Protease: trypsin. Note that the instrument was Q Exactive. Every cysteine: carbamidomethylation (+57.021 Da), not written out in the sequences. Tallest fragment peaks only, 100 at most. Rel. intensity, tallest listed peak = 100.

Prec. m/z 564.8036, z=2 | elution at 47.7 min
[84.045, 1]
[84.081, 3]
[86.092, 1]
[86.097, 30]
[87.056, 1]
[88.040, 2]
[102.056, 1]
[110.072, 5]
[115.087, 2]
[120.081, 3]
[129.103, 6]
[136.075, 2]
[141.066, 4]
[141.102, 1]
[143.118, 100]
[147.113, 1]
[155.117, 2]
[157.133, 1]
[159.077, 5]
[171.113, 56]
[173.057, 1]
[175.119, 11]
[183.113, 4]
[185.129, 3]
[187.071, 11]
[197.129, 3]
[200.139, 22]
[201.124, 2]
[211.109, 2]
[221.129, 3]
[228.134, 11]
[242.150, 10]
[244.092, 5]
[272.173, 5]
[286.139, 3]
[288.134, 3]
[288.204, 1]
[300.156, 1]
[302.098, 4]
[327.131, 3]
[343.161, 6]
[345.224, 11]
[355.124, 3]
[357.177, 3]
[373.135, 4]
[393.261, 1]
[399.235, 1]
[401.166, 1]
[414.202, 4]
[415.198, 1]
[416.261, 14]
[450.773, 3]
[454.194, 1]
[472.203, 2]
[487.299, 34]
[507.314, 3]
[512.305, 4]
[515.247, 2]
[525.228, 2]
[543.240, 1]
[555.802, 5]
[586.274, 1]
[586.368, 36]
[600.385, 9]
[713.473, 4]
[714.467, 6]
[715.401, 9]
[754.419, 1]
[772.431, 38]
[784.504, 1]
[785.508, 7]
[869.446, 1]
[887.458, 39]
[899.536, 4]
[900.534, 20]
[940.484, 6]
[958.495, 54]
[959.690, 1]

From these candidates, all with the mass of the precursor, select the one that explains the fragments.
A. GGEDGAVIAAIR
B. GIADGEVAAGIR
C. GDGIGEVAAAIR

Answer: B
A count of matched b and y ions gives 4 for A, 14 for B and 6 for C.

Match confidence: 0.99
Ions assigned: a2 = 143.12 | b2 = 171.11 | y10 = 958.50 | y9 = 887.46 | y8 = 772.43 | y6 = 586.37 | y5 = 487.30 | imm(L/I) = 86.10 | y4 = 416.26 | y1 = 175.12 | AD internal = 187.07 | y3 = 345.22 | b3 = 242.15 | y10-H2O = 940.48 | precursor-H2O²⁺ = 555.80 | ADG internal = 244.09 | AD-CO internal = 159.08 | DGE internal = 302.10 | ADGE internal = 373.14 | b5 = 414.20 | b4 = 357.18 | IA internal = 185.13 | GEV internal = 286.14 | imm(D) = 88.04 | b6-H2O = 525.23 | a6 = 515.25 | IA-CO internal = 157.13 | b6 = 543.24 | y9-H2O = 869.45 | IAD internal = 300.16 | imm(E-H2O) = 84.05 | DG internal = 173.06 | imm(E) = 102.06 | DGEV internal = 401.17 | y4-NH3 = 399.24 | y2 = 288.20 | y8-H2O = 754.42
Likely co-fragmented peptide: NLDAISLKPR/2 at m/z 563.83, with b2 = 228.13 | y2 = 272.17 | b3 = 343.16 | y5 = 600.39 | y7 = 784.50 | y8 = 899.54